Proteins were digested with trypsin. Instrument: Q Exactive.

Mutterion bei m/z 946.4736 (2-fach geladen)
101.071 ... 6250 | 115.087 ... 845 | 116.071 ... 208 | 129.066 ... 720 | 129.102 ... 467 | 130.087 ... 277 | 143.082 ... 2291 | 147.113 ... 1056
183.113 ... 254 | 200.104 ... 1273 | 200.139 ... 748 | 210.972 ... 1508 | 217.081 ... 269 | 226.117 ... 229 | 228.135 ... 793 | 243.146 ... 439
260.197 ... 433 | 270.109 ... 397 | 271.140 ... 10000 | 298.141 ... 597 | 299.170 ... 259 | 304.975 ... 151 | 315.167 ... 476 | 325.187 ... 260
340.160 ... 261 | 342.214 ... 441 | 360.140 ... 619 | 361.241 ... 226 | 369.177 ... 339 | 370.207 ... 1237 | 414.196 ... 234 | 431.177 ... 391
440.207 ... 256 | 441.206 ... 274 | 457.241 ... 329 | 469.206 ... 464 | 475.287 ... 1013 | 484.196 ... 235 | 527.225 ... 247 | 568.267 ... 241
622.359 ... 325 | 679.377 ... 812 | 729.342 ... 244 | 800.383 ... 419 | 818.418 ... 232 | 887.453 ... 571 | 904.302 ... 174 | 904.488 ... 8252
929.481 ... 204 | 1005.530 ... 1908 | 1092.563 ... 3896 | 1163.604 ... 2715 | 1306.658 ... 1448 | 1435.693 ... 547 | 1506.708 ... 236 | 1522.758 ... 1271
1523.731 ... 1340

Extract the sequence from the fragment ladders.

The uncharged mass of the precursor at m/z 946.4736 (2+) is 1890.933 Da.

y ladder, starting at 19.018 for water plus a proton, read from the C-terminus:
y1 147.113: +128.095 = K
y2 260.197: +113.084 = L/I
y3 361.241: +101.044 = T
y4 475.287: +114.046 = N
y5 622.359: +147.072 = F
y6 679.377: +57.018 = G
y8 904.488: +225.111 = maybe P + Q; order not shown
y9 1005.530: +101.042 = T
y10 1092.563: +87.033 = S
y11 1163.604: +71.041 = A
y12 1306.658: +143.054 = E(+14.02)
y13 1435.693: +129.035 = E
Remaining mass between the last y ion and MH+: 456.25 = a gap, left open

From a start of one proton (1.007), the b ions read from the N-terminal end:
b2 143.082: +142.075 = perhaps A + A
b3 271.140: +128.058 = Q
b4 370.207: +99.067 = V
b5 457.241: +87.034 = S
b ion 729.342: +272.101 = a gap, left open
b ion 800.383: +71.041 = A

Sequence with mass gaps: [142.075 Da]QVSEE(me)AST[225.111 Da]GFNTLK. I and L are not distinguished.

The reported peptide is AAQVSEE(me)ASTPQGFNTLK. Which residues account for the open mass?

- AA: calculated 142.074, observed 142.075
- PQ: calculated 225.111, observed 225.111
Peptide mass: 1890.932 Da (calculated).

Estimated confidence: good
Peaks accounted for: y1+ at 147.11; y2+ at 260.20; y3+ at 361.24; y4+ at 475.29; y5+ at 622.36; y6+ at 679.38; y8+ at 904.49; y9+ at 1005.53; y10+ at 1092.56; y11+ at 1163.60; y12+ at 1306.66; y13+ at 1435.69; y14+ at 1522.76; b2+ at 143.08; b3+ at 271.14; b4+ at 370.21; b5+ at 457.24; b7+ at 729.34; b8+ at 800.38; y1-H2O+ at 129.10; y1-NH3+ at 130.09; y8-NH3+ at 887.45; b5-NH3+ at 440.21; b6-H2O+ at 568.27; a2+ at 115.09; a3+ at 243.15; a4+ at 342.21; AQ internal at 200.10; QV-CO internal at 200.14; SE internal at 217.08; PQ internal at 226.12; QV internal at 228.14; AQV internal at 299.17; QVS internal at 315.17; SEE(me) internal at 360.14; STPQ internal at 414.20; SEE(me)A internal at 431.18; imm. Q at 101.07